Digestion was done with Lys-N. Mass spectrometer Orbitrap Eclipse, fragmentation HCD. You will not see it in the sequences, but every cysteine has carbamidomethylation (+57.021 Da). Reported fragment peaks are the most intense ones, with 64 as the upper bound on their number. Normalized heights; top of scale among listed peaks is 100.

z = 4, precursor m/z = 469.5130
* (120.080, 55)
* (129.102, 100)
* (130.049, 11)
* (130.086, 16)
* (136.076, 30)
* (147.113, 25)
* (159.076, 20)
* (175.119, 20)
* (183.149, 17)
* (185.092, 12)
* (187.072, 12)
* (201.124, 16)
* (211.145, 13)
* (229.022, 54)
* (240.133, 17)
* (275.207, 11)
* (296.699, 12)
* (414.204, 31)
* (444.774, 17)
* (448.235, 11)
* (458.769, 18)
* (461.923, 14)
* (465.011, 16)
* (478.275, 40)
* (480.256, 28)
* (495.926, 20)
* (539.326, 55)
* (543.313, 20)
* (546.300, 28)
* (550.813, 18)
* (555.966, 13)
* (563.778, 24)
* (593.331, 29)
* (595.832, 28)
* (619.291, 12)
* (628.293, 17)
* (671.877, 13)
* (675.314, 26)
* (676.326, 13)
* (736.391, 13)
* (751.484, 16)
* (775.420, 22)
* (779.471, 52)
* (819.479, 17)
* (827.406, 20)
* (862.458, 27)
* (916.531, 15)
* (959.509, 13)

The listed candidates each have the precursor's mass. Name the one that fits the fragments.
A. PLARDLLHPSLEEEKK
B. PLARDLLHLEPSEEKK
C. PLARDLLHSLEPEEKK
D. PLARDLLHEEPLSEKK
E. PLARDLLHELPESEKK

PLARDLLHPSLEEEKK, labeled A. b and y ions matched in the spectrum: 14 for A, 11 for B, 11 for C, 10 for D and 10 for E.

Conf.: confident
Marked peaks:
147.113,y1
275.207,y2
775.420,y6
862.458,y7
959.509,y8
480.256,y8^2
593.331,y15^3
211.145,b2
779.471,b7
916.531,b8
458.769,b8^2
550.813,b10^2
671.877,b12^2
736.391,b13^2
129.102,y1-H2O
130.086,y1-NH3
183.149,a2
751.484,a7
465.011,p-H2O^4